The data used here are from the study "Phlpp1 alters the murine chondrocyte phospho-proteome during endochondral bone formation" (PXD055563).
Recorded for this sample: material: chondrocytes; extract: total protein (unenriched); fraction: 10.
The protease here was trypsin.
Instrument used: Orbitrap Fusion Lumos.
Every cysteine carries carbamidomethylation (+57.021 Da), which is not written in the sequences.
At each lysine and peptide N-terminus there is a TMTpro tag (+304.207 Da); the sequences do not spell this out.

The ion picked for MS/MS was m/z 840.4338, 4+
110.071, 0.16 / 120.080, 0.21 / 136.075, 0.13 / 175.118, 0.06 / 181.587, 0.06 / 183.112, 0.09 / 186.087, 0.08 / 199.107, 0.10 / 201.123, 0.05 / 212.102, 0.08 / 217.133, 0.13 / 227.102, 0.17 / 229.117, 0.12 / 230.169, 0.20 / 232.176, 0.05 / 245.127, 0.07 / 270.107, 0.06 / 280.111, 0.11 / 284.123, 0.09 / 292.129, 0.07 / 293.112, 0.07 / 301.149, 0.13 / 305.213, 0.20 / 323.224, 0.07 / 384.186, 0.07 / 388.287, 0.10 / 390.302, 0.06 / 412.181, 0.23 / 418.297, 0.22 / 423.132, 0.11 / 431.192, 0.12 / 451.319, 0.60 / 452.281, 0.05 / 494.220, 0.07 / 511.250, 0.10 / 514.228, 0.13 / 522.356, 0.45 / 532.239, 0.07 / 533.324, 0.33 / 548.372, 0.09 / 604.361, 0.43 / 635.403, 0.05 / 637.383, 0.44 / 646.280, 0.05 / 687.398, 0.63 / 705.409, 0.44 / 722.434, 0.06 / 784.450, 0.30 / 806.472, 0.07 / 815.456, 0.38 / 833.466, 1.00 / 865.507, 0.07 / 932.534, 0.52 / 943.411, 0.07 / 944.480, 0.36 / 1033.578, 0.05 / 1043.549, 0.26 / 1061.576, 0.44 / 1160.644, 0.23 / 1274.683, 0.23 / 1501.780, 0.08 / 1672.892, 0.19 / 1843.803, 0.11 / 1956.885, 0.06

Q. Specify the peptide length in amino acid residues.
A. The peptide is 25 residues long.

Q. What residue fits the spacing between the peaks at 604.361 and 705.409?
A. Subtraction gives 101.048, which matches the residue mass of threonine (T) (101.048).

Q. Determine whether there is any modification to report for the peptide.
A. No, none.

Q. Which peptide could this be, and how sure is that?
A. IDATQVEVNPFGETPEGQVVCFDAK [99%]

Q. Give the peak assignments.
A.
- b5, 833.47
- b4-H2O, 687.40
- y1, 451.32
- b6, 932.53
- y2, 522.36
- b4, 705.41
- b7, 1061.58
- y3, 637.38
- b3, 604.36
- b5-H2O, 815.46
- y5, 944.48
- b2, 533.32
- y4, 784.45
- y6, 1043.55
- b8, 1160.64
- b9, 1274.68
- int PEGQ, 412.18
- b1, 418.30
- imm F, 120.08
- cleaved tag, 305.21
- int PE, 227.10
- int PF-CO, 217.13
- int ATQ, 301.15
- int PFGE, 431.19
- int VE, 229.12
- int CFD, 423.13
- int TP, 199.11
- int PEGQV, 511.25
- int PEG, 284.12
- int GQ, 186.09
- int NP, 212.10
- b11-NH3, 1501.78
- int PF, 245.13
- int PFGET, 532.24
- a1, 390.30
- int VE-CO, 201.12
- a7, 1033.58

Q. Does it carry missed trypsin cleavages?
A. Count: 0.

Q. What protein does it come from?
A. Succinate--CoA ligase [GDP-forming] subunit beta, mitochondrial (Suclg2, Q9Z2I8), residues 236 to 260.